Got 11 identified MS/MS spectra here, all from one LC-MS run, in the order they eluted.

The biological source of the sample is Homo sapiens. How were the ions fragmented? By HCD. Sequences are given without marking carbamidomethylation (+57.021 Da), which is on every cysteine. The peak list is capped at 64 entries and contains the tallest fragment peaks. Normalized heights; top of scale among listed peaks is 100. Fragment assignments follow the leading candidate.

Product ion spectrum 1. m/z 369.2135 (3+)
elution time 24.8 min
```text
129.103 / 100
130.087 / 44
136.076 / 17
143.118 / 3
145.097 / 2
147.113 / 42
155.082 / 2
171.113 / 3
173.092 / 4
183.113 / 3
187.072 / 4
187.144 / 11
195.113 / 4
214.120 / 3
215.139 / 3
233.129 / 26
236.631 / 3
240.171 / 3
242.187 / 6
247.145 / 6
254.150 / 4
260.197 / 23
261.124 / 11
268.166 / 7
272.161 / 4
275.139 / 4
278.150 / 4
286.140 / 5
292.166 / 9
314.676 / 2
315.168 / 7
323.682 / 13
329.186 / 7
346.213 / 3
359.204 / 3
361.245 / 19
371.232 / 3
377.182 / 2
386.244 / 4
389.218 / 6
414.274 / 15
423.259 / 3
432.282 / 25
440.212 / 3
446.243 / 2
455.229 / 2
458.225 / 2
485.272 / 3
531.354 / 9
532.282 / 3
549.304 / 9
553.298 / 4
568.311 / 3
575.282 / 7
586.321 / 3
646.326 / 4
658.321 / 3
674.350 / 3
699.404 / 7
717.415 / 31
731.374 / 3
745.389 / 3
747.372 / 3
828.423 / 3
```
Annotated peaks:
m/z 129.103: y1-H2O+
m/z 130.087: y1-NH3+
m/z 147.113: y1+
m/z 717.415: y7+
m/z 233.129: a2+
m/z 432.282: y4+
m/z 260.197: y2+
m/z 361.245: y3+
m/z 136.076: immonium Y
m/z 414.274: y4-H2O+
m/z 187.144: int(TL-CO)
m/z 261.124: b2+
m/z 531.354: y5+
m/z 292.166: int(YK)
m/z 575.282: b5+
m/z 315.168: int(KGE)
m/z 699.404: y7-H2O+
m/z 242.187: y2-H2O+
m/z 389.218: b3+
m/z 286.140: int(GEV)
m/z 254.150: int(VAT-H2O)
m/z 173.092: int(AT)
m/z 272.161: int(VAT)
m/z 195.113: b3++
m/z 187.072: int(GE)
m/z 745.389: b7+
m/z 674.350: b6+
m/z 215.139: int(TL)
m/z 143.118: int(VA-CO)
m/z 171.113: int(VA)
m/z 423.259: y8++
m/z 828.423: b8-H2O+
m/z 446.243: b4+
m/z 155.082: int(AT-H2O)
m/z 145.097: int(AT-CO)
Hits:
- PYKGEVATLK: 0.99
Molecular formula: C51H84N12O15
Theoretical neutral mass: 1104.6179 Da
Error: +0.7 ppm
Explained intensity: 80%
Bonds covered: 8 of 9

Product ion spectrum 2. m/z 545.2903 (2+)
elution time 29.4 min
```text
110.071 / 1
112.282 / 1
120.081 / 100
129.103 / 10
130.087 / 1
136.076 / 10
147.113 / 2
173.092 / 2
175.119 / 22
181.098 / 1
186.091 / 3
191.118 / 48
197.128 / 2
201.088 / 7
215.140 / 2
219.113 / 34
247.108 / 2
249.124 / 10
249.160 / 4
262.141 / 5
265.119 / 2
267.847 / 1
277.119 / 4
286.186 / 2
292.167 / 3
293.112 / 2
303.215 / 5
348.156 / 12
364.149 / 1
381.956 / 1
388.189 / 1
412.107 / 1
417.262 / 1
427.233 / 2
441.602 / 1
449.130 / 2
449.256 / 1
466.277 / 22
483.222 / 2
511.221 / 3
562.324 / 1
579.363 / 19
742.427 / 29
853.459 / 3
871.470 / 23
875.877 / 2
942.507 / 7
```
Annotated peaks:
m/z 120.081: immonium F
m/z 191.118: a2+
m/z 219.113: b2+
m/z 742.427: y5+
m/z 871.470: y6+
m/z 466.277: y3+
m/z 175.119: y1+
m/z 579.363: y4+
m/z 348.156: b3+
m/z 136.076: immonium Y
m/z 942.507: y7+
m/z 201.088: int(AE)
m/z 303.215: y2+
m/z 511.221: b4+
m/z 853.459: y6-H2O+
m/z 292.167: int(YK)
m/z 293.112: int(EY)
m/z 173.092: int(AE-CO)
m/z 265.119: int(EY-CO)
m/z 427.233: y6-H2O++
m/z 483.222: a4+
m/z 286.186: y2-NH3+
m/z 364.149: int(AEY)
m/z 449.256: y3-NH3+
Hits:
- FAEYIYKR: 0.99
Molecular formula: C53H76N12O13
Theoretical neutral mass: 1088.5655 Da
Error: +0.5 ppm
Explained intensity: 85%
Bonds covered: 7 of 7

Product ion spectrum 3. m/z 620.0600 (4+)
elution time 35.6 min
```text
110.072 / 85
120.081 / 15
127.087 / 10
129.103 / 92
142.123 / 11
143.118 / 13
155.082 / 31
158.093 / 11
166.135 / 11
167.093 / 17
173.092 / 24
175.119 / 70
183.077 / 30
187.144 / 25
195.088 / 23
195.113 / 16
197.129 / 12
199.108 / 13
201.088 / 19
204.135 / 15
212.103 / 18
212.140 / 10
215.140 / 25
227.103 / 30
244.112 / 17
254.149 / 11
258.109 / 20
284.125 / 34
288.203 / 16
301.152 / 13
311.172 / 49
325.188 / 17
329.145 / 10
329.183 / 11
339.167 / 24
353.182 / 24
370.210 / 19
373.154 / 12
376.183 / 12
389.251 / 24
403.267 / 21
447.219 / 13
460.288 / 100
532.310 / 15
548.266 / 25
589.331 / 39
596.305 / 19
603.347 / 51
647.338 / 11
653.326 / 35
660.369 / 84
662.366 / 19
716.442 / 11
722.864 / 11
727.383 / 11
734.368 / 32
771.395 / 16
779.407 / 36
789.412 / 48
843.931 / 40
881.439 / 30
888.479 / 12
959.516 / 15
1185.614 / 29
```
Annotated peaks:
m/z 460.288: y4+
m/z 110.072: immonium H
m/z 660.369: y6+
m/z 175.119: y1+
m/z 789.412: y7+
m/z 589.331: y5+
m/z 284.125: int(GPE)
m/z 1185.614: y11+
m/z 389.251: y3+
m/z 771.395: y7-H2O+
m/z 288.203: y2+
m/z 959.516: y9+
m/z 888.479: y8+
m/z 158.093: y1-NH3+
Hits:
- [Acetyl]-ITGPEGHELCRPEAVEAEATLR: 0.90
Molecular formula: C104H169N31O37S
Theoretical neutral mass: 2476.2016 Da
Error: +3.7 ppm
Explained intensity: 35%
Bonds covered: 10 of 21

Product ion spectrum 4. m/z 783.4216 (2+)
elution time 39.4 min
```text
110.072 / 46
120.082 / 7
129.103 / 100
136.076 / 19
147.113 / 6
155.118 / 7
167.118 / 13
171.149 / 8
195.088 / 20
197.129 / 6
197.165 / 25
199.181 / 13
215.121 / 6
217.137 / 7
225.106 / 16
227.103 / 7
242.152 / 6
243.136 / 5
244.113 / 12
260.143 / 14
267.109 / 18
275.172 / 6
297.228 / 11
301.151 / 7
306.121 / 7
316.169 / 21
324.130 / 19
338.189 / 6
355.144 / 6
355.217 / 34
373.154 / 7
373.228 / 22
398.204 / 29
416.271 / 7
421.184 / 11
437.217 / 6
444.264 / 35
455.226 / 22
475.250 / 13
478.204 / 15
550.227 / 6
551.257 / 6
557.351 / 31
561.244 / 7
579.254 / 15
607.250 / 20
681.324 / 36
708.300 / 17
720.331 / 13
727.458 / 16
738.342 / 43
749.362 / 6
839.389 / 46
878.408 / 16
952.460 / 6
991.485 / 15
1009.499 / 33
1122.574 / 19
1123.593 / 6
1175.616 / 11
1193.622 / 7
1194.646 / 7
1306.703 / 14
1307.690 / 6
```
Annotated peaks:
m/z 110.072: immonium H
m/z 839.389: y8+
m/z 738.342: y7+
m/z 681.324: y6+
m/z 444.264: b4+
m/z 355.217: b3-H2O+
m/z 1009.499: y10+
m/z 557.351: b5+
m/z 398.204: y3+
m/z 373.228: b3+
m/z 455.226: y4+
m/z 316.169: int(MLA)
m/z 195.088: int(GH)
m/z 324.130: int(EGH)
m/z 1122.574: y11+
m/z 267.109: int(HE)
m/z 727.458: b7+
m/z 991.485: y10-H2O+
m/z 260.143: b2+
m/z 1306.703: y13+
m/z 720.331: y7-H2O+
m/z 421.184: int(PEGH)
m/z 1175.616: y12-H2O+
m/z 306.121: int(EGH-H2O)
m/z 227.103: int(PE)
m/z 1193.622: y12+
m/z 416.271: a4+
m/z 550.227: int(PEGHE)
m/z 437.217: y4-H2O+
m/z 952.460: y9+
m/z 242.152: int(ALG)
m/z 243.136: y2-H2O+
Hits:
- KMLALGITGPEGHEL: 0.99
Molecular formula: C69H116N18O21S
Theoretical neutral mass: 1564.8283 Da
Error: +0.2 ppm
Explained intensity: 60%
Bonds covered: 10 of 14

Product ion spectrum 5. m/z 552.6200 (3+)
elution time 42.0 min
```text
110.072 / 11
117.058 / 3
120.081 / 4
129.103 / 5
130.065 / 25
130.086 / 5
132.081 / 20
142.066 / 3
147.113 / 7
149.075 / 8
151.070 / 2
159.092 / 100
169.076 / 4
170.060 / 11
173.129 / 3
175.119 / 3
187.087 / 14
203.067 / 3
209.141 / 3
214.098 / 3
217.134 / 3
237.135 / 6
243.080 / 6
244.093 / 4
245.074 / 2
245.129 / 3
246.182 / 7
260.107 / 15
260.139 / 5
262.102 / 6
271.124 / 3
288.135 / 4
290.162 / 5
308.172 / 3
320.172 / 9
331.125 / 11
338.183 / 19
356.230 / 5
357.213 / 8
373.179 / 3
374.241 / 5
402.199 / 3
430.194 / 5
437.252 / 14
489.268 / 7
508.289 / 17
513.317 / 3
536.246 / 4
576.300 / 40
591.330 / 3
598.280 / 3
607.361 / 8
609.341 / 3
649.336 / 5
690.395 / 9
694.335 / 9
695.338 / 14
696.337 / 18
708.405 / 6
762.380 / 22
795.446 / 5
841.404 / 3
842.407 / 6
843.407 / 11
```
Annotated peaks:
m/z 159.092: immonium W
m/z 576.300: y5+
m/z 762.380: y6+
m/z 338.183: b3+
m/z 508.289: b5+
m/z 437.252: b4+
m/z 110.072: immonium H
m/z 331.125: int(SDQ)
m/z 320.172: b3-H2O+
m/z 690.395: b7-H2O+
m/z 357.213: y3-NH3+
m/z 607.361: b6+
m/z 489.268: y4+
m/z 246.182: y2+
m/z 147.113: y1+
m/z 237.135: int(HV)
m/z 708.405: b7+
m/z 430.194: int(SDQV)
m/z 129.103: y1-H2O+
m/z 374.241: y3+
m/z 130.086: y1-NH3+
m/z 260.139: int(TW-CO)
m/z 356.230: y3-H2O+
m/z 288.135: int(TW)
m/z 244.093: int(DQ)
m/z 209.141: int(HV-CO)
m/z 173.129: a2+
m/z 373.179: y6-NH3++
m/z 203.067: int(SD)
m/z 308.172: int(HVA)
Hits:
- SLHVAVTWWSDQVK: 0.90
Molecular formula: C77H114N20O21
Theoretical neutral mass: 1654.8467 Da
Error: -5.2 ppm
Explained intensity: 60%
Bonds covered: 11 of 13

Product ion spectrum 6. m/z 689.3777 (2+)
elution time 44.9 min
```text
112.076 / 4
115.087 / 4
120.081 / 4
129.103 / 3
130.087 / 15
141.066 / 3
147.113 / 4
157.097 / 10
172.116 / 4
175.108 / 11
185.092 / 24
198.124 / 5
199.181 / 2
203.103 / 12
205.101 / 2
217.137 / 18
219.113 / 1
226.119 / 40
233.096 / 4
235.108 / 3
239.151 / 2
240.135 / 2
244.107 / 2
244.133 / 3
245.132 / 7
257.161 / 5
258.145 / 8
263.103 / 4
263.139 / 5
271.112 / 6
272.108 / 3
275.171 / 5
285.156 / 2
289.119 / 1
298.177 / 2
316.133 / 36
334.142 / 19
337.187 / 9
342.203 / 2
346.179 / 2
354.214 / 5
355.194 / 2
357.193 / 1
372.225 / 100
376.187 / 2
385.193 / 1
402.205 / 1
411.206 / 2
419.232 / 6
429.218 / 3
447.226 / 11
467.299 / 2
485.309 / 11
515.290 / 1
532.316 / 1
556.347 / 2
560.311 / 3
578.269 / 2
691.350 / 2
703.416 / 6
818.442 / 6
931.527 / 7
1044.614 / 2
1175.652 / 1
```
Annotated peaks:
m/z 372.225: y3+
m/z 226.119: int(PQ)
m/z 316.133: b3-H2O+
m/z 185.092: b2-H2O+
m/z 334.142: b3+
m/z 217.137: int(MI-CO)
m/z 130.087: y1-NH3+
m/z 203.103: b2+
m/z 175.108: a2+
m/z 447.226: b4+
m/z 485.309: y4+
m/z 258.145: y2-NH3+
m/z 245.132: int(MI)
m/z 931.527: y8+
m/z 818.442: y7+
m/z 419.232: a4+
m/z 703.416: y6+
m/z 198.124: int(PQ-CO)
m/z 354.214: y3-H2O+
m/z 257.161: y2-H2O+
m/z 275.171: y2+
m/z 263.103: int(DF)
m/z 233.096: int(TM)
m/z 120.081: immonium F
m/z 147.113: y1+
m/z 129.103: y1-H2O+
m/z 560.311: b5+
m/z 235.108: int(DF-CO)
m/z 429.218: b4-H2O+
m/z 1044.614: y9+
m/z 376.187: int(IDF)
m/z 556.347: y5+
m/z 342.203: int(IID)
m/z 205.101: int(TM-CO)
m/z 346.179: int(TMI)
m/z 467.299: y4-H2O+
m/z 219.113: int(FA)
m/z 1175.652: y10+
m/z 532.316: a5+
Hits:
- TTMIIDFAIPQK: 0.99
Molecular formula: C63H104N14O18S
Theoretical neutral mass: 1376.7374 Da
Error: +2.5 ppm
Explained intensity: 84%
Bonds covered: 10 of 11

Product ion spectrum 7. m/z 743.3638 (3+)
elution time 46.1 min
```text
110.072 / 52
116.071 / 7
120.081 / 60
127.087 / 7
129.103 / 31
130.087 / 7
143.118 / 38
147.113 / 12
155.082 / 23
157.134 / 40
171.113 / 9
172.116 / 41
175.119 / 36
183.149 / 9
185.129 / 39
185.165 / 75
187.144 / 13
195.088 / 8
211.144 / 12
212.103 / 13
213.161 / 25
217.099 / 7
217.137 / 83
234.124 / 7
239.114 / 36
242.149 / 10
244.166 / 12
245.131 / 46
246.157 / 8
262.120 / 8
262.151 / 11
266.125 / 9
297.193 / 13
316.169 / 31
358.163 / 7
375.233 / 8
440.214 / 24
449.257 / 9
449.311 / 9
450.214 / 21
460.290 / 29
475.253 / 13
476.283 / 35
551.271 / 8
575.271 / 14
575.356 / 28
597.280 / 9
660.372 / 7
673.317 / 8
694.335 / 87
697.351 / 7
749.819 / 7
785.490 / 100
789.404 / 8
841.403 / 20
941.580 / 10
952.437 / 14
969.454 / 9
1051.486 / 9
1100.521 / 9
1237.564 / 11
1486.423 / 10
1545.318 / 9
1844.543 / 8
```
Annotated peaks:
m/z 694.335: y6+
m/z 185.165: a2+
m/z 120.081: immonium F
m/z 110.072: immonium H
m/z 175.119: y1+
m/z 213.161: b2+
m/z 440.214: int(PGGID)
m/z 450.214: y4+
m/z 841.403: y7+
m/z 952.437: y8-NH3+
m/z 212.103: int(PGG)
m/z 1237.564: y10+
m/z 262.151: y2+
m/z 969.454: y8+
m/z 597.280: y5+
m/z 217.099: y4-NH3++
Hits:
- VLPGGIDTHTHMQFPFMGSR: 0.99
Molecular formula: C99H150N28O27S2
Theoretical neutral mass: 2227.0667 Da
Error: +1.3 ppm
Explained intensity: 34%
Bonds covered: 9 of 19

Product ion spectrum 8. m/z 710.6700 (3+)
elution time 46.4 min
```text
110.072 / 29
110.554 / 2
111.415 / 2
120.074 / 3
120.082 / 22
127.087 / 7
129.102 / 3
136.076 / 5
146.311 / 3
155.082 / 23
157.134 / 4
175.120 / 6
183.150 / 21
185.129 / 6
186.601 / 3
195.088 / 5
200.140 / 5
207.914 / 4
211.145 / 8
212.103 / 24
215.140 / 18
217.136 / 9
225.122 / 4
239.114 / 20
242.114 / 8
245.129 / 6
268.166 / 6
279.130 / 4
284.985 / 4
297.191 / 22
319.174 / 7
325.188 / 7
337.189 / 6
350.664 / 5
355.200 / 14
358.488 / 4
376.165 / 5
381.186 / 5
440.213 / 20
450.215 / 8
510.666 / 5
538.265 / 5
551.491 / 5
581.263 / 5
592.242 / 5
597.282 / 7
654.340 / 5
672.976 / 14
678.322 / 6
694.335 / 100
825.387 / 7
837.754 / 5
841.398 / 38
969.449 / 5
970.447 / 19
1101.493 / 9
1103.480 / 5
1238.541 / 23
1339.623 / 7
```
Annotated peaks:
m/z 694.335: y6+
m/z 841.398: y7+
m/z 110.072: immonium H
m/z 212.103: int(PGG)
m/z 155.082: int(PG)
m/z 1238.541: y10+
m/z 297.191: a4+
m/z 120.082: immonium F
m/z 183.150: a2+
m/z 239.114: int(TH)
m/z 440.213: int(PGGID)
m/z 970.447: y8+
m/z 672.976: y18+++
m/z 1101.493: y9+
m/z 217.136: int(FP-CO)
m/z 450.215: y4+
m/z 211.145: b2+
m/z 319.174: y3+
m/z 325.188: b4+
m/z 127.087: int(PG-CO)
m/z 597.282: y5+
m/z 175.120: y1+
m/z 245.129: int(FP)
m/z 268.166: b3+
m/z 969.449: b18-H2O++
m/z 654.340: b7+
Hits:
- LPGGIDTHTHMQ[Deamidated]FPFMGSR: 0.99
Molecular formula: C94H140N26O27S2
Theoretical neutral mass: 2128.9823 Da
Error: +2.8 ppm
Explained intensity: 73%
Bonds covered: 14 of 18

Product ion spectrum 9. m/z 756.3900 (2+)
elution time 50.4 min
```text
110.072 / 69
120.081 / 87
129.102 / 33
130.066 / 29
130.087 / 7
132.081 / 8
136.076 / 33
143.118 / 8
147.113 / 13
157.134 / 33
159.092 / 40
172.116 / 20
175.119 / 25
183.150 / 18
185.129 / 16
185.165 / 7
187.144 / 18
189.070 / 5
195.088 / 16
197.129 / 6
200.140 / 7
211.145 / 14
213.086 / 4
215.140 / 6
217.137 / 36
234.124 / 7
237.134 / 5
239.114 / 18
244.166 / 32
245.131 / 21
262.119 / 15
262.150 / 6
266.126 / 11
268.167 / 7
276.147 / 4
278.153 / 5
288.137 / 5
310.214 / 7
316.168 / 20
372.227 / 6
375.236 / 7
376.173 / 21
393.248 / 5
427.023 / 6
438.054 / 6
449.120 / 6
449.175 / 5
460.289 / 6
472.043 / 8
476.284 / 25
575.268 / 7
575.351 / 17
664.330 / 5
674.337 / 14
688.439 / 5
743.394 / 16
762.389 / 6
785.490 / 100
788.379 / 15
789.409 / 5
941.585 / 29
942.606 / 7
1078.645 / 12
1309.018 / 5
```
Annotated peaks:
m/z 785.490: y7+
m/z 110.072: immonium H
m/z 941.585: y9+
m/z 175.119: y1+
m/z 476.284: y4+
m/z 575.351: y5+
m/z 1078.645: y10+
m/z 310.214: int(VPL)
m/z 375.236: y3+
m/z 262.150: y2+
m/z 393.248: y7++
m/z 688.439: y6+
Hits:
- [Carbamyl]-MVCHGVPLVTISR: 0.90
Molecular formula: C64H110N20O18S2
Theoretical neutral mass: 1510.7748 Da
Error: -6.2 ppm
Explained intensity: 29%
Bonds covered: 9 of 12

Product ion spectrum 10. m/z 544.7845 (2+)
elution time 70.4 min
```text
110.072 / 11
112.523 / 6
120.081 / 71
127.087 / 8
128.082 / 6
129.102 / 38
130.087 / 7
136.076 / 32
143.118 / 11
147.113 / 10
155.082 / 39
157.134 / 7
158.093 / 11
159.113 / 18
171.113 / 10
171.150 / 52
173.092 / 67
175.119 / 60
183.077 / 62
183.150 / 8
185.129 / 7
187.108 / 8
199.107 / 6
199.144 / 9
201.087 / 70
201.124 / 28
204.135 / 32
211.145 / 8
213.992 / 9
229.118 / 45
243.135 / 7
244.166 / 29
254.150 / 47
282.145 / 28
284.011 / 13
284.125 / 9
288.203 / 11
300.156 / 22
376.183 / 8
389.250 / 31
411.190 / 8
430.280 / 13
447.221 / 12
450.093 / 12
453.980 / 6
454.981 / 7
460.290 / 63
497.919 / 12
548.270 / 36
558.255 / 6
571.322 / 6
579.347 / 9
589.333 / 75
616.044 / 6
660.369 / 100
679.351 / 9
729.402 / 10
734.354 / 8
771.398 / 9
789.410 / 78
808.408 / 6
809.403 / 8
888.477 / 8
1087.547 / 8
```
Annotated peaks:
m/z 660.369: y6+
m/z 789.410: y7+
m/z 589.333: y5+
m/z 201.087: b2+
m/z 173.092: a2+
m/z 460.290: y4+
m/z 183.077: b2-H2O+
m/z 175.119: y1+
m/z 229.118: int(VE)
m/z 389.250: y3+
m/z 201.124: int(VE-CO)
m/z 282.145: b3-H2O+
m/z 300.156: b3+
m/z 288.203: y2+
m/z 143.118: int(AV-CO)
m/z 158.093: y1-NH3+
m/z 171.113: int(AV)
m/z 771.398: y7-H2O+
m/z 411.190: b4-H2O+
m/z 888.477: y8+
m/z 571.322: y5-H2O+
Hits:
- EAVEAEATLR: 0.99
Molecular formula: C45H77N13O18
Theoretical neutral mass: 1087.5510 Da
Error: +3.2 ppm
Explained intensity: 55%
Bonds covered: 8 of 9

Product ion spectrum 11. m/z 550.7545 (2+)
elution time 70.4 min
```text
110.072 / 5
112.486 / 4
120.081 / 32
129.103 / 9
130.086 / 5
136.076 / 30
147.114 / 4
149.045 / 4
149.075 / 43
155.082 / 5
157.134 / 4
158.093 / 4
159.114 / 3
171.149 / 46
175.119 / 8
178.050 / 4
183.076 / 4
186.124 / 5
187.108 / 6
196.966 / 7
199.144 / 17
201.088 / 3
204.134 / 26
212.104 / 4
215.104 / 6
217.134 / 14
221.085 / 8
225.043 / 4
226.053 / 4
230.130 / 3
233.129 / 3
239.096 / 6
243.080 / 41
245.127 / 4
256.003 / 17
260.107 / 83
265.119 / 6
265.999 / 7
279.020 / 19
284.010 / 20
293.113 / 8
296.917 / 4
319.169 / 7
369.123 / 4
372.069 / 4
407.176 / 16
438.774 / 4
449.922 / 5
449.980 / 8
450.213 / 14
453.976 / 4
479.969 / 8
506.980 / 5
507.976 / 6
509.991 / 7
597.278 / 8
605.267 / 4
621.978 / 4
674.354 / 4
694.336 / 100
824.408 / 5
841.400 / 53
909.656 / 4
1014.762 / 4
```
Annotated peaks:
m/z 694.336: y6+
m/z 260.107: b2+
m/z 841.400: y7+
m/z 243.080: b2-NH3+
m/z 120.081: immonium F
m/z 407.176: b3+
m/z 450.213: y4+
m/z 175.119: y1+
m/z 597.278: y5+
m/z 319.169: y3+
m/z 245.127: y2-NH3+
m/z 158.093: y1-NH3+
Hits:
- MQFPFMGSR: 0.99
Molecular formula: C49H73N13O12S2
Theoretical neutral mass: 1099.4943 Da
Error: +0.1 ppm
Explained intensity: 45%
Bonds covered: 6 of 8